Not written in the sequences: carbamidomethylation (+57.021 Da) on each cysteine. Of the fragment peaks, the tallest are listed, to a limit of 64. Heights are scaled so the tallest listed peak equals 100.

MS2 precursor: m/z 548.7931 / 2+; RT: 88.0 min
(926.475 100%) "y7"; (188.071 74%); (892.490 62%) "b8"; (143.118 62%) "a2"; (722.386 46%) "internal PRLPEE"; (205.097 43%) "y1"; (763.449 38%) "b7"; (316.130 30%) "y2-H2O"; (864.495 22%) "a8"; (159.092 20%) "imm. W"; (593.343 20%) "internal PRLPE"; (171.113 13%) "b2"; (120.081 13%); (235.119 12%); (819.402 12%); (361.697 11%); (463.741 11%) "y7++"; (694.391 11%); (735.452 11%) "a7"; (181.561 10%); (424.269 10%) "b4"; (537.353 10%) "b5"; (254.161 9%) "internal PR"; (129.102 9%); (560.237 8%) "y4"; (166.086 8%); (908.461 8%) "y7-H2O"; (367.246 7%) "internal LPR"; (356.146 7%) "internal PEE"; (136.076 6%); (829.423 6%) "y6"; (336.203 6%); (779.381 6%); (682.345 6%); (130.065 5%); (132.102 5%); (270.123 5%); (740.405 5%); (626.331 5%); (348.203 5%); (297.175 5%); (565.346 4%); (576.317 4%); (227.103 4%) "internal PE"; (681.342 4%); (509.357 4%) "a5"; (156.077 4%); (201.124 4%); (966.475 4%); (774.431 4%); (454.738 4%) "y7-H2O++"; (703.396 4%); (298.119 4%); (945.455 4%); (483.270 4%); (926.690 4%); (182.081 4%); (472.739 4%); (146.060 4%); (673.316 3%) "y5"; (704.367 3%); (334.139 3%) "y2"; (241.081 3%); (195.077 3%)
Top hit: GLPRLPEEW - 99%
Formula: C51H77N13O14 | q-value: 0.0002

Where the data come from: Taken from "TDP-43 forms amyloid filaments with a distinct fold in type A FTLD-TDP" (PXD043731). The sample originates from Homo sapiens. Enzyme used for proteolysis: chymotrypsin. Instrument = Orbitrap Eclipse; fragmentation = HCD.